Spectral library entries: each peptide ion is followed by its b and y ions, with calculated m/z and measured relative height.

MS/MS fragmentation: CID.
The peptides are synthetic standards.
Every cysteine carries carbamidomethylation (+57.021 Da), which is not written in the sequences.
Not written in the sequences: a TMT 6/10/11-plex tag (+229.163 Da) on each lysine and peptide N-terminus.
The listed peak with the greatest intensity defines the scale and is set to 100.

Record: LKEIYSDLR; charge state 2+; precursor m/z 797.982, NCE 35
288.203(47) "y2"
343.254(1) "b1"
471.823(2) "b4^2+"
553.355(2) "b5^2+"
596.871(1) "b6^2+"
626.859(2) "y8^2+"
653.325(4) "y5"
654.384(23) "b7^2+"
700.512(4) "b2"
710.926(9) "b8^2+"
766.409(12) "y6"
829.555(11) "b3"
895.452(2) "y7"
942.639(5) "b4"
1105.702(4) "b5"
1192.734(2) "b6"
1252.710(2) "y8"
1307.761(100) "b7"
1420.845(5) "b8"

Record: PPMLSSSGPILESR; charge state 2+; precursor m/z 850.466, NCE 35
262.151(23) "y2"
327.223(3) "b1"
386.222(1) "y7^2+"
391.194(3) "y3"
424.276(2) "b2"
429.738(1) "y8^2+"
473.254(3) "y9^2+"
504.278(10) "y4"
516.770(3) "y10^2+"
555.316(37) "b3"
617.362(5) "y5"
668.400(53) "b4"
687.358(1) "y13^2+"
714.414(14) "y6"
755.432(29) "b5"
771.436(27) "y7"
842.464(10) "b6"
858.468(13) "y8"
929.496(28) "b7"
945.500(56) "y9"
986.518(42) "b8"
1032.532(69) "y10"
1083.571(9) "b9"
1145.616(28) "y11"
1196.655(47) "b10"
1276.657(15) "y12"
1309.739(31) "b11"
1373.709(100) "y13"
1438.781(79) "b12"
1525.813(16) "b13"

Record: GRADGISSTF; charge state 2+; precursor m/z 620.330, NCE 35
267.134(22) "y2"
287.192(3) "b1"
343.693(22) "b5^2+"
400.235(22) "b6^2+"
441.198(3) "y4"
443.751(40) "b7^2+"
487.267(48) "b8^2+"
514.330(15) "b3"
537.791(100) "b9^2+"
611.304(100) "y6"
629.357(87) "b4"
686.378(5) "b5"
799.462(23) "b6"
886.494(12) "b7"
973.526(13) "b8"
1074.574(5) "b9"

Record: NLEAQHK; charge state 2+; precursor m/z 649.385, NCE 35
344.213(43) "b1"
356.719(2) "y4^2+"
376.276(87) "y1"
421.240(1) "y5^2+"
457.297(29) "b2"
461.751(2) "b6^2+"
477.782(5) "y6^2+"
513.335(81) "y2"
586.340(100) "b3"
641.393(55) "y3"
657.377(20) "b4"
712.430(75) "y4"
785.435(65) "b5"
841.473(38) "y5"
922.494(49) "b6"
954.557(29) "y6"

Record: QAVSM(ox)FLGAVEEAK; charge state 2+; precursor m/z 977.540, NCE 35
358.229(33) "b1"
376.276(33) "y1"
429.266(33) "b2"
447.313(33) "y2"
528.334(50) "b3"
576.355(33) "y3"
615.366(17) "b4"
705.398(33) "y4"
804.466(33) "y5"
875.504(17) "y6"
909.470(17) "b6"
932.525(100) "y7"
1022.554(33) "b7"
1045.609(33) "y8"
1150.613(33) "b9"
1192.677(33) "y9"
1249.681(33) "b10"
1378.724(17) "b11"
1426.745(50) "y11"
1507.766(17) "b12"
1578.803(17) "b13"
1596.850(17) "y13"

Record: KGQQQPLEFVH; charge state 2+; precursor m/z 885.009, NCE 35
402.214(2) "y3"
514.816(8) "b5^2+"
531.256(1) "y4"
563.288(2) "y9^2+"
587.428(4) "b1"
619.885(8) "b7^2+"
644.340(1) "y5"
684.406(44) "b8^2+"
741.393(9) "y6"
757.940(94) "b9^2+"
772.508(3) "b3"
807.474(100) "b10^2+"
900.567(5) "b4"
1028.625(20) "b5"
1182.590(2) "y10"
1238.762(4) "b7"
1367.805(8) "b8"
1514.873(4) "b9"
1613.942(10) "b10"

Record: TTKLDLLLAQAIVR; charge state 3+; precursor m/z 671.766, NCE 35
331.218(2) "b1"
387.271(1) "y3"
395.265(6) "b3^2+"
451.807(3) "b4^2+"
458.309(3) "y4"
509.321(100) "b5^2+"
565.863(19) "b6^2+"
586.367(7) "y5"
622.405(25) "b7^2+"
657.404(21) "y6"
678.947(12) "b8^2+"
714.466(26) "b9^2+"
770.488(18) "y7"
778.495(24) "b10^2+"
789.523(1) "b3"
791.516(4) "y12^2+"
814.013(31) "b11^2+"
842.040(11) "y13^2+"
870.555(8) "b12^2+"
883.572(11) "y8"
920.090(13) "b13^2+"
996.656(53) "y9"
1017.634(1) "b5"
1111.683(4) "y10"
1224.767(2) "y11"

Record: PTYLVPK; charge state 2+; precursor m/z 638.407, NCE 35
376.276(12) "y1"
428.271(7) "b2"
473.328(100) "y2"
475.300(4) "y6^2+"
572.397(18) "y3"
591.334(18) "b3"
685.481(13) "y4"
704.418(34) "b4"
803.486(58) "b5"
848.544(7) "y5"
949.592(3) "y6"

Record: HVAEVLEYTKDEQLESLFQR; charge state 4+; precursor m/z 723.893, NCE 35
282.169(1) "y4^2+"
303.178(4) "y2"
333.692(8) "b4^2+"
367.229(1) "b1"
383.226(24) "b5^2+"
390.206(2) "y6^2+"
439.768(9) "b6^2+"
446.748(5) "y7^2+"
450.246(39) "y3"
466.298(5) "b2"
504.290(53) "b7^2+"
510.777(3) "y8^2+"
537.335(3) "b3"
543.652(4) "b10^3+"
563.330(15) "y4"
575.299(2) "y9^2+"
581.994(8) "b11^3+"
585.821(18) "b8^2+"
625.008(34) "b12^3+"
629.333(8) "y13^3+"
632.812(5) "y10^2+"
636.345(21) "b9^2+"
650.362(35) "y5"
666.377(9) "b4"
667.695(42) "b13^3+"
672.348(4) "y14^3+"
705.389(100) "b14^3+"
710.042(17) "y15^3+"
743.065(9) "y16^3+"
748.404(51) "b15^3+"
765.446(12) "b5"
777.414(26) "b16^3+"
779.405(26) "y6"
786.079(2) "y17^3+"
809.758(6) "y18^3+"
811.441(14) "y11^2+"
814.974(33) "b10^2+"
842.781(2) "y19^3+"
861.965(26) "y12^2+"
864.132(13) "b18^3+"
872.488(8) "b11^2+"
878.530(7) "b6"
892.489(22) "y7"
906.818(33) "b19^3+"
937.009(22) "b12^2+"
943.497(35) "y13^2+"
1001.038(28) "b13^2+"
1007.572(13) "b7"
1008.018(31) "y14^2+"
1020.547(13) "y8"
1057.580(7) "b14^2+"
1064.560(6) "y15^2+"
1114.094(1) "y16^2+"
1122.102(2) "b15^2+"
1149.590(3) "y9"
1178.615(1) "y17^2+"
1264.617(7) "y10"

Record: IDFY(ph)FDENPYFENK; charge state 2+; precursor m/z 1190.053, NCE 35
343.254(2) "b1"
376.276(12) "y1"
458.281(19) "b2"
490.319(8) "y2"
570.798(2) "y7^2+"
605.350(6) "b3"
619.361(5) "y3"
635.319(2) "y8^2+"
766.430(11) "y4"
848.379(5) "b4"
887.882(4) "y11^2+"
929.493(9) "y5"
961.416(7) "y12^2+"
995.448(9) "b5"
1018.929(5) "y13^2+"
1026.546(40) "y6"
1110.475(49) "b6"
1140.589(100) "y7"
1239.517(16) "b7"
1269.631(32) "y8"
1353.560(27) "b8"
1384.658(8) "y9"
1450.613(2) "b9"
1531.727(6) "y10"
1613.676(6) "b10"
1760.745(4) "b11"
1774.756(3) "y11"
1889.787(6) "b12"
1921.825(10) "y12"

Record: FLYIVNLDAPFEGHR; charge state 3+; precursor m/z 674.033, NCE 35
312.178(2) "y2"
323.159(1) "y5^2+"
369.199(12) "y3"
371.685(30) "y6^2+"
377.239(2) "b1"
407.204(32) "y7^2+"
464.717(9) "y8^2+"
490.323(18) "b2"
498.242(10) "y4"
521.259(10) "y9^2+"
578.281(17) "y10^2+"
627.815(11) "y11^2+"
645.310(14) "y5"
653.386(25) "b3"
742.363(100) "y6"
765.889(5) "y13^2+"
766.470(90) "b4"
813.400(36) "y7"
822.431(2) "y14^2+"
865.539(50) "b5"
923.490(11) "b14^2+"
928.427(59) "y8"
979.581(36) "b6"
1041.511(10) "y9"
1092.666(4) "b7"
1155.554(12) "y10"
1207.692(12) "b8"
1254.623(1) "y11"
1278.729(12) "b9"

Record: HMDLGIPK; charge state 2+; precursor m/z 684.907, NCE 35
367.229(15) "b1"
376.276(22) "y1"
378.763(1) "y5^2+"
448.747(3) "b6^2+"
473.328(100) "y2"
498.270(8) "b2"
586.413(7) "y3"
613.297(74) "b3"
643.434(17) "y4"
726.381(11) "b4"
756.518(49) "y5"
783.402(22) "b5"
871.545(12) "y6"
896.486(62) "b6"
993.539(7) "b7"
1002.586(15) "y7"

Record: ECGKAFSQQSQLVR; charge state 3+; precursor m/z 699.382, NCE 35
274.187(5) "y2"
359.213(24) "b1"
365.714(3) "y6^2+"
387.271(3) "y3"
467.265(32) "b4^2+"
502.784(45) "b5^2+"
515.330(7) "y4"
519.243(9) "b2"
576.265(60) "b3"
582.312(3) "y10^2+"
602.362(23) "y5"
619.834(23) "b7^2+"
683.863(41) "b8^2+"
730.421(9) "y6"
747.892(53) "b9^2+"
760.941(5) "y11^2+"
789.452(28) "y12^2+"
791.408(24) "b10^2+"
855.438(72) "b11^2+"
858.479(13) "y7"
869.467(40) "y13^2+"
911.980(100) "b12^2+"
945.511(36) "y8"
961.514(63) "b13^2+"
1004.560(2) "b5"
1092.580(14) "y9"
1151.628(2) "b6"
1163.617(12) "y10"
1238.660(1) "b7"
1581.810(4) "b10"